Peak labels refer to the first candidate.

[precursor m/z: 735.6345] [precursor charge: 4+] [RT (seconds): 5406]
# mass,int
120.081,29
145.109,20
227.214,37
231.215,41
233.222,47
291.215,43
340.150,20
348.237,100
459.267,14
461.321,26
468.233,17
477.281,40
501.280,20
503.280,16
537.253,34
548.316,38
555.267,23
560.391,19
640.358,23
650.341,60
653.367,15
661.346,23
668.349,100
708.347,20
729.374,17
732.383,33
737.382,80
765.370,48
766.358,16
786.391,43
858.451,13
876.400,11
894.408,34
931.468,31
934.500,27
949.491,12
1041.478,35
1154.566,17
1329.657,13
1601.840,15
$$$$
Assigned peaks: 291.215 = y1 +K[+144.1021], 348.237 = y2 +G, 477.281 = y3 +E, 548.316 = y4 +A, 708.347 = y5 +C[+57.0215], 765.370 = y6 +G, 894.408 = y7 +E, 1041.478 = y8 +F, 1154.566 = y9 +L, 468.233 = b3 +[+144.1021]-HGE, 555.267 = b4 +S, 668.349 = b5 +L, 949.491 = b8 +PPS, 1601.840 = b15, 459.267 = y3-18, 876.400 = y7-18, 537.253 = b4-18, 650.341 = b5-18, 931.468 = b8-18, 640.358 = a5, 120.081 = Imm-F, 145.109 = tag ion
Likeliest peptide: [+144.1021]-HGESLPPSPGIGSLQLALFEGC[+57.0215]AEGK[+144.1021]
Conf.: 99%
Mods: an iTRAQ 4-plex tag on the N-terminus, carbamidomethylation on C22 and an iTRAQ 4-plex tag on K26 | Molecular formula: C124[13C]6H207N33[15N]2O40S | Precursor mass error: -0.5 ppm | Cleavages seen: 14 of 25 | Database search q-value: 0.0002 | Protein: Lysine--tRNA ligase (lysS, Q5F6U2) | Protein positions: 357-382 | Species: Neisseria gonorrhoeae | Observed mass: 2938.509 Da

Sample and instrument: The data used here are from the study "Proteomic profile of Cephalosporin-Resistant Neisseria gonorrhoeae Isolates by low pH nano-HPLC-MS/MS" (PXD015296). In terms of species, the sample is from Neisseria gonorrhoeae. The sample: material: cells; medium: GC agar; time: 20 h growth; extract: whole-cell lysate, tryptic peptides; itraq channels: reference strain ATCC 49226 (114) and three cephalosporin-resistant clinical isolates (115, 116, 117). The protein sample was treated with trypsin for digestion. Analysis was carried out on Q Exactive.